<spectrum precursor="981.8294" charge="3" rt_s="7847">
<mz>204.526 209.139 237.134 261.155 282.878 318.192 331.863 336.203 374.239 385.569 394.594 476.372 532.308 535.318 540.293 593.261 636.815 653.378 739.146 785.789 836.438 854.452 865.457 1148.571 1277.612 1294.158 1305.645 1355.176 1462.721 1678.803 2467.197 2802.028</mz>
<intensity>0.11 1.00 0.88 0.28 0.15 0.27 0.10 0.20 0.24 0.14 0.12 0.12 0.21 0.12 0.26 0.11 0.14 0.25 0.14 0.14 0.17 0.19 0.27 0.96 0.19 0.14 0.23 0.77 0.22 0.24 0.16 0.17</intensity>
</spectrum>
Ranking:
1. HVVGFLGGSPSQVSEGKEPADFWSALGGK, 90%
Chemical formula: C133H199N35O41
Calculated mass: 2942.4563 Da
Precursor error: +3.4 ppm
Matched intensity: 67%
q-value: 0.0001
Protein: Scinderin like b (scinlb, A0A671XT38)
Taxon: Sparus aurata
Stretches of unproven order: H1-V2, G4-F5, G7-S9, P10-V13, S14-E15, G16-K17, P19-D21, F22-W23, S24-A25, G27-K29
Fragment assignments:
209.139,a2
1148.571,y11
237.134,b2
261.155,y3
865.457,y8
318.192,b3-H2O
540.293,b5
653.378,b6
374.239,y4
1678.803,y16
1462.721,y14
532.308,y6
336.203,b3
854.452,b9
1277.612,y12
836.438,b9-H2O

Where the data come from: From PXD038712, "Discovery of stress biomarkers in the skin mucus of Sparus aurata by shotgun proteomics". The sample comes from Sparus aurata. Sample details: material: skin mucus; treatment: hypoxia. The digesting enzyme was trypsin. Instrument for these spectra: Q Exactive.